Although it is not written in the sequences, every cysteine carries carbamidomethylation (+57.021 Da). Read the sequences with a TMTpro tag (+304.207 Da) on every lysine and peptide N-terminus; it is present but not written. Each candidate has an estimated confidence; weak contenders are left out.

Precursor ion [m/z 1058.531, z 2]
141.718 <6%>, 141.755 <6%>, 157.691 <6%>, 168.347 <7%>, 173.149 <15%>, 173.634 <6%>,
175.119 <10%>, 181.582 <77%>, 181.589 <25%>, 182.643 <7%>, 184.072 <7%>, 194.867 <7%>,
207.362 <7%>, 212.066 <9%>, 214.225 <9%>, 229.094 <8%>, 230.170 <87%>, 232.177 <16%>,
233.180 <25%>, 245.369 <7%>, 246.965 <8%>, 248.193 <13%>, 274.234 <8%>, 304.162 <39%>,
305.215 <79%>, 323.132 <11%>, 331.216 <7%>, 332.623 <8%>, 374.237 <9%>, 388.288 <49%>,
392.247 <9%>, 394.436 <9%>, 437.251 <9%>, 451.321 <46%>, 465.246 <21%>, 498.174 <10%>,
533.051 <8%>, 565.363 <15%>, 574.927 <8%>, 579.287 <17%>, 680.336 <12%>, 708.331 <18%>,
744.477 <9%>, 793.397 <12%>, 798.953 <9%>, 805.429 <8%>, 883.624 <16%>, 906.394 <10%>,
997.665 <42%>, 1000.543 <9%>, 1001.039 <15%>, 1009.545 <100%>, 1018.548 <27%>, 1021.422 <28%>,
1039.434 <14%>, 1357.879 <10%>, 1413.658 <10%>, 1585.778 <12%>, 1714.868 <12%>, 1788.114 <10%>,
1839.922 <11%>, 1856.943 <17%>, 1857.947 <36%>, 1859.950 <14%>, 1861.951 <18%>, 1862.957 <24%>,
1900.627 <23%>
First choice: CNES(+79.97)EDNKK
Match confidence: high
Formula: C66[13C]21H146N17[15N]6O32PS
Theoretical neutral mass: 2115.0489 Da
Intensity explained: 32%
Protein's organism: Plasmodium falciparum
Observed mass: 2115.047 Da
Peak assignments: precursor-H3PO4²⁺ 1009.545 | intact tag 305.215 | y1 451.321 | y3 997.665 | b6-H3PO4 1021.422 | b1 465.246 | b3 708.331 | b2 579.287 | y2 883.624 | a3 680.336 | b5-H3PO4 906.394 | a1 437.251

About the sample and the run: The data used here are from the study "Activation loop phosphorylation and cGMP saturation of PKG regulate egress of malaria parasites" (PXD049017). The sample is from Plasmodium falciparum 3D7. Proteins were subjected to digestion with trypsin. Note that the data were acquired on Orbitrap Eclipse with HCD fragmentation.